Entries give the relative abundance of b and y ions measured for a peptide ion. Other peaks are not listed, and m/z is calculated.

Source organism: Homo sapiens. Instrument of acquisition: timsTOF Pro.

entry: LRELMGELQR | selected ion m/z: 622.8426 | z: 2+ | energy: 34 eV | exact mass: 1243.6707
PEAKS
416.262 <0.29> [y3] / 602.326 <0.61> [y5] / 643.360 <0.54> [b5] / 700.381 <1.00> [b6] / 733.366 <0.90> [y6] / 846.450 <0.78> [y7]
975.493 <1.00> [y8] / 1131.594 <0.54> [y9]

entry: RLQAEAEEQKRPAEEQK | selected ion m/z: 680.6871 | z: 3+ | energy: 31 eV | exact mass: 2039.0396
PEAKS
275.171 <1.00> [y2] / 398.251 <0.37> [b3] / 404.214 <0.93> [y3] / 533.257 <0.34> [y4] / 598.331 <0.33> [b5] / 670.357 <0.82> [b11(2+)]
701.346 <0.13> [y6] / 718.884 <0.26> [b12(2+)] / 721.865 <0.55> [y12(2+)] / 798.410 <0.40> [b7] / 883.445 <0.41> [b15(2+)] / 927.453 <0.41> [b8]
947.474 <0.83> [b16(2+)] / 1183.607 <0.27> [b10]

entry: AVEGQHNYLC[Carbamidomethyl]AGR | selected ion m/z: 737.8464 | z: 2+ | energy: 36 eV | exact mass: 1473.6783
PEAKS
300.155 <0.72> [b3] / 303.178 <0.58> [y3] / 463.208 <0.58> [y4] / 485.235 <0.13> [b5] / 576.292 <1.00> [y5] / 622.294 <0.82> [b6]
736.337 <0.23> [b7] / 739.356 <0.86> [y6] / 853.398 <0.93> [y7] / 899.401 <0.43> [b8] / 990.457 <0.10> [y8] / 1012.485 <0.33> [b9]
1172.515 <0.11> [b10] / 1175.537 <0.46> [y10] / 1243.552 <0.11> [b11] / 1304.580 <0.38> [y11]